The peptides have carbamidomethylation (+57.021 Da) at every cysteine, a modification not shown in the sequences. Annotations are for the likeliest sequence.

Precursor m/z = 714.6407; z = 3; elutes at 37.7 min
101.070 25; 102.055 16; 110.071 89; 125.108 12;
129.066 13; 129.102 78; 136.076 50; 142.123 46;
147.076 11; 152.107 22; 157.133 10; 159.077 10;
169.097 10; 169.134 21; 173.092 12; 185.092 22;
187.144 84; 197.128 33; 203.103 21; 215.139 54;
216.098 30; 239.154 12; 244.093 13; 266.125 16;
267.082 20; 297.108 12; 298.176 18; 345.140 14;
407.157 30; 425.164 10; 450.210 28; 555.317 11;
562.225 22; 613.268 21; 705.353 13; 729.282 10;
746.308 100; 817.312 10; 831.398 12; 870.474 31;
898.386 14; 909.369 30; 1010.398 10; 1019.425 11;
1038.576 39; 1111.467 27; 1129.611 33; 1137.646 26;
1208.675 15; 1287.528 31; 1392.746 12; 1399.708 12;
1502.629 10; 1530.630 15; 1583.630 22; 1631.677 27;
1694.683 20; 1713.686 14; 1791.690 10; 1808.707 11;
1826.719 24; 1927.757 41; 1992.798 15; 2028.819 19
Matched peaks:
y2 297.11
y3 425.16
y4 562.23
y6 746.31
y7 909.37
y9 1111.47
y13 1583.63
y15 1826.72
y16 1927.76
y17 2028.82
b2 215.14
y3-H2O 407.16
y6-NH3 729.28
y11-H2O 1287.53
y14-H2O 1694.68
y15-H2O 1808.71
b2-H2O 197.13
b3-H2O 298.18
a2 187.14
internal-PS 185.09
internal-TT 203.10
internal-TN 216.10
internal-NE 244.09
internal-HQ 266.13
internal-TNE 345.14
internal-PSHQ 450.21
internal-PSHQY 613.27
Q immonium 101.07
E immonium 102.06
H immonium 110.07
Y immonium 136.08
First choice: LTTNEYDGHTTYPSHQYD [99%]
Elemental formula: C93H128N24O35 | Calculated mass: 2140.8974 Da | Measured neutral mass: 2140.900 Da

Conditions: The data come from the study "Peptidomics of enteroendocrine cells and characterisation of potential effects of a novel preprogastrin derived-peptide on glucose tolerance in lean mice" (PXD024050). The sample was taken from Mus musculus. No protease step here; the peptides were measured undigested. The data come from Q Exactive.